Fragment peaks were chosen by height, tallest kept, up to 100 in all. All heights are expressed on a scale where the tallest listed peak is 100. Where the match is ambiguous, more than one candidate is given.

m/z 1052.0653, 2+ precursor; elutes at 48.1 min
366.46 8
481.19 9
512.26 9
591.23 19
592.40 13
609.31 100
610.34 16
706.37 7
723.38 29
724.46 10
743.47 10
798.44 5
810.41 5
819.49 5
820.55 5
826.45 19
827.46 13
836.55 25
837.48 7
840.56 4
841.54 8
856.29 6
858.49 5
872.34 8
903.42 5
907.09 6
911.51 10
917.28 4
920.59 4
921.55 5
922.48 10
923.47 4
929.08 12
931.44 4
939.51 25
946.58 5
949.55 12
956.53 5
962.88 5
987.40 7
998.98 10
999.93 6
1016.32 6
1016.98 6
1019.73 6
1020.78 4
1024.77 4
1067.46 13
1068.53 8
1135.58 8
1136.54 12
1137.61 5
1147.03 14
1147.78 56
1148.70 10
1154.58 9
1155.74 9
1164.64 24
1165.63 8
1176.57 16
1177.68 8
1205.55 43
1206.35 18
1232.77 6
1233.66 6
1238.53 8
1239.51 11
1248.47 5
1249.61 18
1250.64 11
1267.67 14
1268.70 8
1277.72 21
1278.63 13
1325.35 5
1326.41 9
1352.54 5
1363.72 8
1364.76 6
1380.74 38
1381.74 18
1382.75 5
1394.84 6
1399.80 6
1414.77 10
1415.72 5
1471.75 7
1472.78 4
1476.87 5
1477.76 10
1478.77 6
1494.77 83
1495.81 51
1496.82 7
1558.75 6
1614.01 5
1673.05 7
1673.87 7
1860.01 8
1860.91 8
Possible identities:
1. FVLANSGHIQSIINPPGNPK [99%]
Mods: none
Calculated monoisotopic mass: 2102.1273 Da
Protein: Poly(3-hydroxyalkanoate) polymerase 2 (phaC-II, Q88D23)
Position in protein: 473-492
Protein's organism: Pseudomonas putida
Stretches of unproven order: F1-V2, L3-N5, P16-N18, P19-K20
Assigned peaks: y5 at 512.26; y6-H2O at 591.23; y6 at 609.31; y6 13C at 610.34; y7-NH3 at 706.37; y7 at 723.38; y7 13C at 724.46; a8 at 798.44; y8-NH3 at 819.49; b8 at 826.45; b8 13C at 827.46; y8 at 836.55; y8 13C at 837.48; a9 at 911.51; b9-H2O at 921.55; b9-NH3 at 922.48; b9-NH3 13C at 923.47; y18(2+) at 929.08; y9-H2O at 931.44; b9 at 939.51; y9 at 949.55; b10 at 1067.46; b10 13C at 1068.53; b11-H2O at 1136.54; b11 at 1154.58; y11 at 1164.64; y11 13C at 1165.63; b12-H2O at 1249.61; b12 at 1267.67; b12 13C at 1268.70; y12 at 1277.72; y12 13C at 1278.63; b13-NH3 at 1363.72; b13-NH3 13C at 1364.76; b13 at 1380.74; b13 13C at 1381.74; y13 at 1414.77; y13 13C at 1415.72; y14 at 1471.75; y14 13C at 1472.78; b14-H2O at 1476.87; b14-NH3 at 1477.76; b14-NH3 13C at 1478.77; b14 at 1494.77; b14 13C at 1495.81; y15 at 1558.75; b18 at 1860.01; b18 13C at 1860.91

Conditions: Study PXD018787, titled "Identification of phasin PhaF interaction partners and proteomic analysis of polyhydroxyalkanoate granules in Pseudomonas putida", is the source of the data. This one is from Pseudomonas putida KT2440. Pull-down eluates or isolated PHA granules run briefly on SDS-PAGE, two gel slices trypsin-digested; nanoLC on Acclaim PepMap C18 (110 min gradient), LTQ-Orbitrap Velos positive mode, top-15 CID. The sample: strain: KT2440; material: PHA granules; medium: M63 nitrogen-limited minimal medium with 15 mM sodium octanoate; time: 24 hours; extract: sucrose gradient granule isolation. The protease here was trypsin. Mass spectrometer LTQ Orbitrap Velos, fragmentation CID. Fragments were measured at unit resolution, so match them within 0.5 m/z.